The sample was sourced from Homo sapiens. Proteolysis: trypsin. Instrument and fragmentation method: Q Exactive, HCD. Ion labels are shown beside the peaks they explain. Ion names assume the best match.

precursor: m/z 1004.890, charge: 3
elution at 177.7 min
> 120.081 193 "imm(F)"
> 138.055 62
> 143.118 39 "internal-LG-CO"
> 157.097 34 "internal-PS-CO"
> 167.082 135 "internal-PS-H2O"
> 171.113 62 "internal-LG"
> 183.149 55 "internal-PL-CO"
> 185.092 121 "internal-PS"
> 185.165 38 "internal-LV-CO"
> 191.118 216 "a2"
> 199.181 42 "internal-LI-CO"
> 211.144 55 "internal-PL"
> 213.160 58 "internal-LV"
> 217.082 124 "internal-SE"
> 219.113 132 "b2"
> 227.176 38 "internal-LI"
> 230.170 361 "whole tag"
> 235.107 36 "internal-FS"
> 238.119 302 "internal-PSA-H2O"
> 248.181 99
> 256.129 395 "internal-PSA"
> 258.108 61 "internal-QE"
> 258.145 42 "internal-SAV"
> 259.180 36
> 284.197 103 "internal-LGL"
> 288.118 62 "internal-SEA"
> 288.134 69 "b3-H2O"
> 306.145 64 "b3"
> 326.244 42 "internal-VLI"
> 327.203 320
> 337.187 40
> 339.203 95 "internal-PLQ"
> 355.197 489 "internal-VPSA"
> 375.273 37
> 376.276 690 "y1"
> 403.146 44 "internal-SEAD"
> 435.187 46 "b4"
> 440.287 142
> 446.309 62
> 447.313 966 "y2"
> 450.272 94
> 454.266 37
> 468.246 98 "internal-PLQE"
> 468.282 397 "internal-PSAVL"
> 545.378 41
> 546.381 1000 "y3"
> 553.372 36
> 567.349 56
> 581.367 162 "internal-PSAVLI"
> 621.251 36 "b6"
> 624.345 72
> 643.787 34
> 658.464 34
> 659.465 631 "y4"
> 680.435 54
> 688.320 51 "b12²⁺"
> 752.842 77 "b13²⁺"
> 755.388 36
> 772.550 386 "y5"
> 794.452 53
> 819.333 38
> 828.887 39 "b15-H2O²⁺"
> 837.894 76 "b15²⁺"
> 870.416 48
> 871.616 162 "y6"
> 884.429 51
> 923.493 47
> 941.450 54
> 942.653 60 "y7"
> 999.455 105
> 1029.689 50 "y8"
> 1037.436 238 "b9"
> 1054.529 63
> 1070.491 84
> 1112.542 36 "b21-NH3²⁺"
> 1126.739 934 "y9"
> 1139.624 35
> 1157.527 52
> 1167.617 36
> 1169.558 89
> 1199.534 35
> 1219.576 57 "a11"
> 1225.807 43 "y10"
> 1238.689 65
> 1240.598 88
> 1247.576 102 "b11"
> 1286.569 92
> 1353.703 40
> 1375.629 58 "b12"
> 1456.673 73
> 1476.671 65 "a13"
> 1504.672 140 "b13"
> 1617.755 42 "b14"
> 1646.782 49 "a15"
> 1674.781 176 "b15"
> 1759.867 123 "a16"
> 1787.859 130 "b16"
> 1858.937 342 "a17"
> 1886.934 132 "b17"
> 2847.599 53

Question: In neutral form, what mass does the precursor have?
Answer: It is 3011.648 Da, since (m/z − 1.00728) × 3 gives that value.

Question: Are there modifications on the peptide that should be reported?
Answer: Yes, it has a TMT 6/10/11-plex tag on K26.

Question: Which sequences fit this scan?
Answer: AFSEADMERPLQELGLVPSAVLIVAK[+229.1629], 99%

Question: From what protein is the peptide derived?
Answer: UBX domain-containing protein 1 (UBXN1, Q04323), residues 268 to 293.

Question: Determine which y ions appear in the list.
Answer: y1, y2, y3, y4, y5, y6, y7, y8, y9 and y10.

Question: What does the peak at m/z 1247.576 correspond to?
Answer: The signal at m/z 1247.576 is annotated b11: the first 11 residues (AFSEADMERPL), charge 1+.